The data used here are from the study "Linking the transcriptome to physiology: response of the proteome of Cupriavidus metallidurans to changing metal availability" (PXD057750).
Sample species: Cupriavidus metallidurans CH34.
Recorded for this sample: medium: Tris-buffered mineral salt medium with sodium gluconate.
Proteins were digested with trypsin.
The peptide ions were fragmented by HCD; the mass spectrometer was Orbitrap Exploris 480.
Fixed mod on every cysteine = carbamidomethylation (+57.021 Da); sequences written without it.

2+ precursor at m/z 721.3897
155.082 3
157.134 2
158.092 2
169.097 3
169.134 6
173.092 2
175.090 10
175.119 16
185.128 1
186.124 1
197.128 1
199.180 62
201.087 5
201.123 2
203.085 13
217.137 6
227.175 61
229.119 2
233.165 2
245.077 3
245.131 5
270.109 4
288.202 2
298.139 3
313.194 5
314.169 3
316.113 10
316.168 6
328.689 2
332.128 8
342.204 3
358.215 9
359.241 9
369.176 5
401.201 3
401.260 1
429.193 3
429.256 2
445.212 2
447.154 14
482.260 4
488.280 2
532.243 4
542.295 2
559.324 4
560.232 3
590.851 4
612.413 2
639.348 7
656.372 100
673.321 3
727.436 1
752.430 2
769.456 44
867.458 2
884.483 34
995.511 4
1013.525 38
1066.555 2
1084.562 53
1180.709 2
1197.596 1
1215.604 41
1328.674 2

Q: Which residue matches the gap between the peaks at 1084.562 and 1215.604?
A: The step is 131.042; methionine (M) has residue mass 131.040 and matches it.

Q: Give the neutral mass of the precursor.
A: 1440.765 Da; that is (m/z − 1.00728) times 2.

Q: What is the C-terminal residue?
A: R (arginine).

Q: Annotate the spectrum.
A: 175.12 -> y1 +R, 288.20 -> y2 +L, 359.24 -> y3 +A, 488.28 -> y4 +E, 559.32 -> y5 +A, 656.37 -> y6 +P, 328.69 -> y6^2+, 769.46 -> y7 +I, 884.48 -> y8 +D, 1013.53 -> y9 +E, 1084.56 -> y10 +A, 1215.60 -> y11 +M, 227.18 -> b2 +LL, 358.22 -> b3 +M, 429.26 -> b4 +A, 673.32 -> b6 +ED, 158.09 -> y1-17, 542.30 -> y5-17, 639.35 -> y6-17, 752.43 -> y7-17, 867.46 -> y8-17, 995.51 -> y9-18, 1066.56 -> y10-18, 1197.60 -> y11-18, 199.18 -> a2, 401.26 -> a4, 157.13 -> internal AL-28, 169.10 -> internal PA, 173.09 -> internal AE-28, 175.09 -> internal MA-28, 185.13 -> internal AL, 201.09 -> internal AE, 201.12 -> internal DI-28, 203.09 -> internal MA, 217.14 -> internal LM-28, 229.12 -> internal DI, 245.08 -> internal ED, 245.13 -> internal LM, 298.14 -> internal PAE, 314.17 -> internal EAL, 316.11 -> internal AED, 316.17 -> internal LMA, 332.13 -> internal MAE, 369.18 -> internal PAEA, 445.21 -> internal LMAE, 447.15 -> internal MAED, 482.26 -> internal PAEAL

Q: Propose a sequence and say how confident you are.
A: LLMAEDIPAEALR (almost certain)